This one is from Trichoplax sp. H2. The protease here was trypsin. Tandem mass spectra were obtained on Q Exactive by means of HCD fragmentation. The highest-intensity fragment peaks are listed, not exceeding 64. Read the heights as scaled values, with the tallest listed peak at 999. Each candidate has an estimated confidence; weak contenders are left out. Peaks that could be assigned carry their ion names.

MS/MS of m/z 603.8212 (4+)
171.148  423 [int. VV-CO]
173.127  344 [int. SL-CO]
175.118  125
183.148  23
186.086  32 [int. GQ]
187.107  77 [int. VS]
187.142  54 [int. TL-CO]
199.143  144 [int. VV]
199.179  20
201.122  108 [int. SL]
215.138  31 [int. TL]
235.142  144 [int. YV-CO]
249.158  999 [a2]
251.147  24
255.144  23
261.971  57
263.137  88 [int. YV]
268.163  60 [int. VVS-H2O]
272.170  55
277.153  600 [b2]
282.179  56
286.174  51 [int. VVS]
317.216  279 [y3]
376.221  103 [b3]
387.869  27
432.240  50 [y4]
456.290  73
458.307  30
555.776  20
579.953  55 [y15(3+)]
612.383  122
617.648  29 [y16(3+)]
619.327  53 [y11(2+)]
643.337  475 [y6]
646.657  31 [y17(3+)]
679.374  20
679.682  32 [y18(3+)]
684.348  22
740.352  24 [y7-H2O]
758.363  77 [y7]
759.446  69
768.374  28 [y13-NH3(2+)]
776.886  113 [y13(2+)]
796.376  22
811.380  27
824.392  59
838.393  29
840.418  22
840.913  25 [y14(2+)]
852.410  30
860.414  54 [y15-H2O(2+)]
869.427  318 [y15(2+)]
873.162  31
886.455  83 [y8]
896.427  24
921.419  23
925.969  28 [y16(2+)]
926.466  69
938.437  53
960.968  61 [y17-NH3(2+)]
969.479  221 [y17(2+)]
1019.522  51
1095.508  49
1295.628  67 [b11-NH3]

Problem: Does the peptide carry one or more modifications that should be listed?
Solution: Nope.

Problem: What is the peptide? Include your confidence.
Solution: LYVVSLGQWEHTLKDPNDGIK (prob. 0.99)

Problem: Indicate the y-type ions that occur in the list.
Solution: y3, y4, y6, y7, y8, y11, y13, y14, y15, y16, y17 and y18.

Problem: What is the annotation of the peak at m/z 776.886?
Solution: The ion y13(2+) gives the peak at m/z 776.886; it corresponds to the last 13 residues (WEHTLKDPNDGIK), charge 2+.